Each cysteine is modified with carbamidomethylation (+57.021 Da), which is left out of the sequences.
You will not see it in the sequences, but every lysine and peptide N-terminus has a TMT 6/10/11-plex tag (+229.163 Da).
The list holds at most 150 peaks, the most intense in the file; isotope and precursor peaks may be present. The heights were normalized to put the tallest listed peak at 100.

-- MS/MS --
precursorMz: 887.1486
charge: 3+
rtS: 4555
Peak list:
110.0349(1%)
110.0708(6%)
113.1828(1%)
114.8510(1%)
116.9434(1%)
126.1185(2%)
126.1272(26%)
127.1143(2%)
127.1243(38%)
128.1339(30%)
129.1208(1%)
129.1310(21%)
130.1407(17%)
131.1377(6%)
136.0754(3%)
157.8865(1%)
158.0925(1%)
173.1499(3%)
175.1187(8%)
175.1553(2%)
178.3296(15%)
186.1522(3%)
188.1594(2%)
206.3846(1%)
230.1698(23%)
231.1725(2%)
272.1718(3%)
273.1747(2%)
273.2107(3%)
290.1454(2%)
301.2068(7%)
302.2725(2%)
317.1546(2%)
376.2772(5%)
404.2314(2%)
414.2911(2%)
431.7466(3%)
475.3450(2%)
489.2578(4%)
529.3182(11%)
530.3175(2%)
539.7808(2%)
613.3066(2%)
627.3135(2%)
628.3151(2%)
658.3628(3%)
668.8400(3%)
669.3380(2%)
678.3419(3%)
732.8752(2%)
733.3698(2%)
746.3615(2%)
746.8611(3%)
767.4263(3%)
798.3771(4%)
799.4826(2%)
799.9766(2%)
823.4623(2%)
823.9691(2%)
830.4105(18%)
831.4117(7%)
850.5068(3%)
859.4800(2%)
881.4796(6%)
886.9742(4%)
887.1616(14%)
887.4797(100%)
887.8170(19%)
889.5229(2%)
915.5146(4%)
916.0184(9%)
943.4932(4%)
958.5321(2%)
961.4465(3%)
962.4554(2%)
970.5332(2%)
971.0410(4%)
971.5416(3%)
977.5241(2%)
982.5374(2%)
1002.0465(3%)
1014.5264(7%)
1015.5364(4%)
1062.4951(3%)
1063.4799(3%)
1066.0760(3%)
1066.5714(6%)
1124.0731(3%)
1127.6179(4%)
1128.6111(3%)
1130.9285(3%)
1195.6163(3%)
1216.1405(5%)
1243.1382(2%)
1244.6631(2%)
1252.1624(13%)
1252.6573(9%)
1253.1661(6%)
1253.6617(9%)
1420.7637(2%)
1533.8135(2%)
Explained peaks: 175.1187 (y1 +R) | 798.3771 (y7) | 961.4465 (y8 +Y) | 1062.4951 (y9 +T) | 823.4623 (y12++ +LLK) | 915.5146 (y14++ +IA) | 1066.0760 (y17++ +EGD) | 301.2068 (b1 +A) | 414.2911 (b2 +L) | 529.3182 (b3 +D) | 658.3628 (b4 +E) | 830.4105 (b6 +GD) | 943.4932 (b7 +I) | 1014.5264 (b8 +A) | 1127.6179 (b9 +L) | 799.4826 (b11++ +LK) | 158.0925 (y1-NH3) | 273.2107 (a1) | 881.4796 (prec-NH3+++) | 136.0754 (Y immonium) | 230.1698 (intact tag) | 126.1185 (tag reporter) | 126.1272 (tag reporter) | 127.1243 (tag reporter) | 128.1339 (tag reporter) | 129.1310 (tag reporter) | 130.1407 (tag reporter) | 131.1377 (tag reporter) | 231.1725 (intact tag isotope) | 530.3175 (b3 isotope) | 823.9691 (y12++ isotope) | 831.4117 (b6 isotope) | 962.4554 (y8 isotope) | 1015.5364 (b8 isotope) | 1066.5714 (y17++ isotope)
Best candidate: ALDEGDIALLKTYGQSTYSR
Chance of being right: 99%
Elemental formula: C112[13C]8H193N27[15N]2O38 | Monoisotopic mass: 2658.4270 Da | Mass error: -1.2 ppm | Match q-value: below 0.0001 | From protein: 26S proteasome regulatory subunit 7 (PSMC2, P35998) | Protein's organism: Homo sapiens | Observed mass: 2658.424 Da

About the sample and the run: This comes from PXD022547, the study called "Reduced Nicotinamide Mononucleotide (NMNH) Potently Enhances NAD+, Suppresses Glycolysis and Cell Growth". Source species: Homo sapiens. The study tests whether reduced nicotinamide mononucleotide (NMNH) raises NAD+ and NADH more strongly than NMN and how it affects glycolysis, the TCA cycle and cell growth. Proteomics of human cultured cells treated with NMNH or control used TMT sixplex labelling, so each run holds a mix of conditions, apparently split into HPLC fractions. Recorded for this sample: material: cultured cells. The digestion used trypsin. Run on Orbitrap Fusion Lumos, fragmented with HCD.